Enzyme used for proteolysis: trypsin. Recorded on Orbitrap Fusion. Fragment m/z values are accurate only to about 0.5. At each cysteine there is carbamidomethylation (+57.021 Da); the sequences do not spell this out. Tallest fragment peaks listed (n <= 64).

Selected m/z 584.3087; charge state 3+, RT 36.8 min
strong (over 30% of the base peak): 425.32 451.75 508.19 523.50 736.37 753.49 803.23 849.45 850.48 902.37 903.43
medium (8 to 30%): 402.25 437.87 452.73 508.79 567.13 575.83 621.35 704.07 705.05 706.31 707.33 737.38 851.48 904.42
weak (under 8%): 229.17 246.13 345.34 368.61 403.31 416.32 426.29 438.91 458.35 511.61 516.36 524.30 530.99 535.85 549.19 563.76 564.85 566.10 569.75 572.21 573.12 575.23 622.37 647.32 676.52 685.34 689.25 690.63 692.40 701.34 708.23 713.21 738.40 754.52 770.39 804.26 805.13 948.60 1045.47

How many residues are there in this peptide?
The peptide is 15 residues long.

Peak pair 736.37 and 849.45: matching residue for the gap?
With a residue mass of 113.08, leucine or isoleucine (L/I) matches the gap of 113.08.

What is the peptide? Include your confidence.
TPACFEPVIDYIVVK
Estimated confidence: 99%

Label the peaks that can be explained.
| m/z | ion |
|---|---|
| 246.13 | y2 |
| 345.34 | y3 |
| 458.35 | y4 |
| 621.35 | y5 |
| 736.37 | y6 |
| 849.45 | y7 |
| 425.32 | y7++ |
| 948.60 | y8 |
| 523.50 | y9++ |
| 706.31 | b6 |
| 402.25 | b7++ |
| 902.37 | b8 |
| 451.75 | b8++ |
| 508.19 | b9++ |
| 647.32 | b11++ |
| 704.07 | b12++ |
| 753.49 | b13++ |
| 549.19 | a5 |
| 803.23 | b7 or b14++ |
| 622.37 | y5 iso1 |
| 707.33 | b6 iso1 |
| 737.38 | y6 iso1 |
| 850.48 | y7 iso1 |
| 903.43 | b8 iso1 |

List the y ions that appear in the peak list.
y2, y3, y4, y5, y6, y7, y8 and y9.

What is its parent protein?
Carbamoyl phosphate synthase large chain (carB, A0ABT5UR16), residues 342 to 356.